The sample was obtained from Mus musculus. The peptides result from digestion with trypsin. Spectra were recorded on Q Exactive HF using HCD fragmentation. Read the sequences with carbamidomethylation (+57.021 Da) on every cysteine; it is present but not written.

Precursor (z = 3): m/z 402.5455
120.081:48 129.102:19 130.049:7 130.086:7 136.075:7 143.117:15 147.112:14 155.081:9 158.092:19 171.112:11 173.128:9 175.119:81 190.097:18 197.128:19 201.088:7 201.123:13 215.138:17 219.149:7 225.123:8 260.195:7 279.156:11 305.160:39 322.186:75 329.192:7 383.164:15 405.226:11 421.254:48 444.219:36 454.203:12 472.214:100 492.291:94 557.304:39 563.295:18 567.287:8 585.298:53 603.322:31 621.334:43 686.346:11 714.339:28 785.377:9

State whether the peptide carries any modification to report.
No, none to report.

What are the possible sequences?
ERDALEAVFR (99%)

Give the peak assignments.
472.214,b4
492.291,y4
175.119,y1
322.186,y2
585.298,b5
421.254,y3
120.081,imm F
621.334,y5
557.304,a5
305.160,y2-NH3
444.219,a4
603.322,y5-H2O
714.339,b6
158.092,y1-NH3
383.164,b3-H2O
143.117,internal AV-CO
454.203,b4-H2O
171.112,internal AV
686.346,a6
785.377,b7
567.287,b5-H2O
201.088,internal EA